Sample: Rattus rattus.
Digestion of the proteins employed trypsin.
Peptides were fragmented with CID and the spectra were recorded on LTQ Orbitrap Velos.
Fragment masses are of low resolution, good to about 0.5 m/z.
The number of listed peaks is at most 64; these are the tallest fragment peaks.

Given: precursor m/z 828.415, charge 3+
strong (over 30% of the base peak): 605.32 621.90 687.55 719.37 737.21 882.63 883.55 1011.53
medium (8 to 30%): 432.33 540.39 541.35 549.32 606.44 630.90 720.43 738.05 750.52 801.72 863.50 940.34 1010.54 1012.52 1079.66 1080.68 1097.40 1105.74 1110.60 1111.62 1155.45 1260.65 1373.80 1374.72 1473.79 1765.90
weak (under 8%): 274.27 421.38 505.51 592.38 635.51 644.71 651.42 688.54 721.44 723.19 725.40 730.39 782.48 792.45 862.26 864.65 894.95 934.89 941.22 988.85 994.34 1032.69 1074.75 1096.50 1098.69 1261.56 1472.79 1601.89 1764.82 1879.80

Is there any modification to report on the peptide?
Yes, this peptide has an iTRAQ 8-plex tag on the N-terminus and oxidation on M17.

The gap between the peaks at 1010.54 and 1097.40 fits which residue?
Spacing 86.86 -> serine (S), residue mass 87.03.

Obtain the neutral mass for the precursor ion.
(m/z − 1.00728) × 3 = 2482.223 Da.

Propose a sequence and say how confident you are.
  [iTRAQ8plex]-SAATDIFSYLVEYNPSM[Oxidation]VR 0.99

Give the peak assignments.
274.27 = y2, 421.38 = y3, 605.32 = y5, 719.37 = y6, 882.63 = y7, 1011.53 = y8, 1110.60 = y9, 1473.79 = y12, 635.51 = b4, 750.52 = b5, 863.50 = b6, 432.33 = b6²⁺, 1010.54 = b7, 1097.40 = b8, 549.32 = b8²⁺, 1260.65 = b9, 630.90 = b9²⁺, 1373.80 = b10, 687.55 = b10²⁺, 1472.79 = b11, 1601.89 = b12, 801.72 = b12²⁺, 1764.82 = b13, 940.34 = b14²⁺, 988.85 = b15²⁺, 1105.74 = b17²⁺, 1155.45 = b18²⁺, 994.34 = y8-NH3, 1079.66 = b8-H2O, 621.90 = b9-H2O²⁺, 792.45 = b12-H2O²⁺, 1096.50 = b17-H2O²⁺, 737.21 = b11²⁺ or y12²⁺, 606.44 = y5 M+1, 720.43 = y6 M+1, 864.65 = b6 M+1, 883.55 = y7 M+1, 1012.52 = y8 M+1, 1080.68 = b8-H2O M+1, 1111.62 = y9 M+1, 1261.56 = b9 M+1, 1374.72 = b10 M+1

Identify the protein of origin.
SMEK homolog 1 (Ppp4r3a, A0A8I6AS21, Rattus norvegicus), residues 379 to 397.